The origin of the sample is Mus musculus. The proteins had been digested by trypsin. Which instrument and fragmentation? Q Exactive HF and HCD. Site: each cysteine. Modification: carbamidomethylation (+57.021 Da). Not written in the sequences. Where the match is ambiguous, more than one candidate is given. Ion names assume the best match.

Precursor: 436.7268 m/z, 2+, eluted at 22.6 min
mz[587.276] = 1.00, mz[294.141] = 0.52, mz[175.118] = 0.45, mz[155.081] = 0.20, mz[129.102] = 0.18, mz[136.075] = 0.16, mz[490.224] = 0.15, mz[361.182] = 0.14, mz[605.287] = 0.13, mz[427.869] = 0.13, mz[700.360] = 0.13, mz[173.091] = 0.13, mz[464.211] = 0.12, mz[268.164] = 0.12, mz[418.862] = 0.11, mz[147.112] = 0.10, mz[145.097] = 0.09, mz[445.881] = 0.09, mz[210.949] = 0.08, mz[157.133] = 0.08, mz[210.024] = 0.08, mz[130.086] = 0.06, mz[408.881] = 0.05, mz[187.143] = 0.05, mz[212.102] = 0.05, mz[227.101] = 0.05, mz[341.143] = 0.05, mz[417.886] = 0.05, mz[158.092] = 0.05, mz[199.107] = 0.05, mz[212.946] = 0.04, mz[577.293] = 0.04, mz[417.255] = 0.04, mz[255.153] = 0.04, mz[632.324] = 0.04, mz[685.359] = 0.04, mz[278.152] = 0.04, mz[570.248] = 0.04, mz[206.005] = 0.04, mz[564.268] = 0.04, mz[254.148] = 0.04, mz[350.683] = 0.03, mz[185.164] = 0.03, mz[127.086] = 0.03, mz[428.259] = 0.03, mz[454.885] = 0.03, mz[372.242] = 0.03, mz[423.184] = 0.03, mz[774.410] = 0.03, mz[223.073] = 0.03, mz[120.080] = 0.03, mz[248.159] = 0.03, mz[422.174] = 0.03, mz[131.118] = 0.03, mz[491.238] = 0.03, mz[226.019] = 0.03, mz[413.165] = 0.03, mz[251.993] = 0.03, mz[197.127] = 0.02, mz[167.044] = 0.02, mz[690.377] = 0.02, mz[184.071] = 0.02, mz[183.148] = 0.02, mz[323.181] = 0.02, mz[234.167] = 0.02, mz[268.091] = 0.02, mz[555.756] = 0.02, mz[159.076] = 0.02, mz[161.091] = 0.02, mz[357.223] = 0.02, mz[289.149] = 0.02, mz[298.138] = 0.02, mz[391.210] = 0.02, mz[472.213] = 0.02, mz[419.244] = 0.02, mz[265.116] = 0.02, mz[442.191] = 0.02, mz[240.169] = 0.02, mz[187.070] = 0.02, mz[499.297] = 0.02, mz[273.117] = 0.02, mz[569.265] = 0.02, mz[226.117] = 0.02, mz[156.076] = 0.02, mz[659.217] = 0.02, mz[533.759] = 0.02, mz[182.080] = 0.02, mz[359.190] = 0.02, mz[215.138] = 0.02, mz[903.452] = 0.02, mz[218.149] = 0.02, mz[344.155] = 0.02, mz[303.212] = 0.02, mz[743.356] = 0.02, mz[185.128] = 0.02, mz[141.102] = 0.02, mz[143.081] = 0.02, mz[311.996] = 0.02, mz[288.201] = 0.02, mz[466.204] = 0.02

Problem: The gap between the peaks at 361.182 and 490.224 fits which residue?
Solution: The residue matching the gap of 129.042 is glutamate (E), residue mass 129.043.

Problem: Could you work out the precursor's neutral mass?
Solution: 871.439 Da, which is the difference m/z − 1.00728 multiplied by 2.

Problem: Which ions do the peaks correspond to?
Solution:
ion	m/z
y1	175.118
y3	361.182
y4	490.224
y5	587.276
y5++	294.141
y6	700.360
y6++	350.683
b2	173.091
y1-NH3	158.092
y2-NH3	273.117
y3-NH3	344.155
y4-H2O	472.213
y5-H2O	569.265
y5-NH3	570.248
b2-H2O	155.081
b3-H2O	268.164
a2	145.097
int AD-CO	159.076
int AD	187.070
int TL-CO	187.143
int TL-H2O	197.127
int PE-CO	199.107
int TL	215.138
int PE	227.101
int PEA	298.138
int PEAD	413.165

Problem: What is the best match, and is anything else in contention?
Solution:
#1 ATLPEADR, 0.99

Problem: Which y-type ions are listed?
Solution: y1, y3, y4, y5 and y6.

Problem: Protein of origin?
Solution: Alpha-actinin-3 (Actn3, O88990), residues 569 to 576.